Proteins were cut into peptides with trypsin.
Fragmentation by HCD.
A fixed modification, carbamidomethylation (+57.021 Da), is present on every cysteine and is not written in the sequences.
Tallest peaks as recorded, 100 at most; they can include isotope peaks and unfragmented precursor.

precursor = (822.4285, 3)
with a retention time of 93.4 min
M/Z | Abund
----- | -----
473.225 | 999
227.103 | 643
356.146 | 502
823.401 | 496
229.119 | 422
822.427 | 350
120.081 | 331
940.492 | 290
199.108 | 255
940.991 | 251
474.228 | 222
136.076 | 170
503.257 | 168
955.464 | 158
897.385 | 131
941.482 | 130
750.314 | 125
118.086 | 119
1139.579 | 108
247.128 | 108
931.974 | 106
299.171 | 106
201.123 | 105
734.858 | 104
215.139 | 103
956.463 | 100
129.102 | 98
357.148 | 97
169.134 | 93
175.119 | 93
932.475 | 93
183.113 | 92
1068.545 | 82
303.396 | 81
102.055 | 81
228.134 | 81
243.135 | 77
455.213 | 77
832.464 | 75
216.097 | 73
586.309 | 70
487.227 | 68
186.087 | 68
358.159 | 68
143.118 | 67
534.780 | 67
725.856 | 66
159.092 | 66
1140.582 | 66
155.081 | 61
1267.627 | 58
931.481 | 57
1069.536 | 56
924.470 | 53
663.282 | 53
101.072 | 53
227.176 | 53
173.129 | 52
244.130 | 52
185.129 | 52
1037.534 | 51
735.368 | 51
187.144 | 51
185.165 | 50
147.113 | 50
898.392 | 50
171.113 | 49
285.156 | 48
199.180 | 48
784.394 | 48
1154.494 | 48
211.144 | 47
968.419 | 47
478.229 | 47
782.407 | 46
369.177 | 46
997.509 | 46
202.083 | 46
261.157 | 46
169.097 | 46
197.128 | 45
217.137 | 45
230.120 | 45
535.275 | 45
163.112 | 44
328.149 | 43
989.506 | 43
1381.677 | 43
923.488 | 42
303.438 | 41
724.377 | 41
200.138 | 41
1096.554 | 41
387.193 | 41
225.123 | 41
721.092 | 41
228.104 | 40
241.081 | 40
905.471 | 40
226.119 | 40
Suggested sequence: TNDRPSIGNLAGANSLLNALPEEV, probability 0.99
PTMs: none | Formula: C104H173N31O38 | Monoisotopic mass: 2464.2558 Da | Mass error: +3.2 ppm | Explained intensity: 49% | Cleavages seen: 13 of 23 | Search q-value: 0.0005 | Precursor neutral mass: 2464.264 Da | Residues the ladder does not order: T1-N2, D3-R4, P5-I7, G8-N9, G12-A13, L16-A19, P21-E22
Labelled peaks: 102.06 is immonium E | 118.09 is y1 | 216.10 is b2 | 229.12 is y2-H2O | 230.12 is y2-H2O isotope | 247.13 is y2 | 285.16 is internal-IGN | 299.17 is internal-NLA | 356.15 is internal-PEE | 357.15 is internal-PEE isotope | 358.16 is y3-H2O | 455.21 is y4-H2O | 473.23 is y4 | 474.23 is y4 isotope | 478.23 is b9^2 | 487.23 is b4 | 534.78 is b10^2 | 586.31 is y5 | 725.86 is b15-H2O^2 | 734.86 is b15^2 | 782.41 is b16-H2O^2 | 784.39 is b7 | 822.43 is precursor^3 | 931.48 is b19-H2O^2 | 931.97 is b19-NH3^2 | 932.48 is b19-NH3^2 isotope | 940.49 is b19^2 | 940.99 is b19^2 isotope | 955.46 is b9 | 956.46 is b9 isotope | 1068.55 is b10 | 1139.58 is b11 | 1140.58 is b11 isotope | 1267.63 is b13 | 1381.68 is b14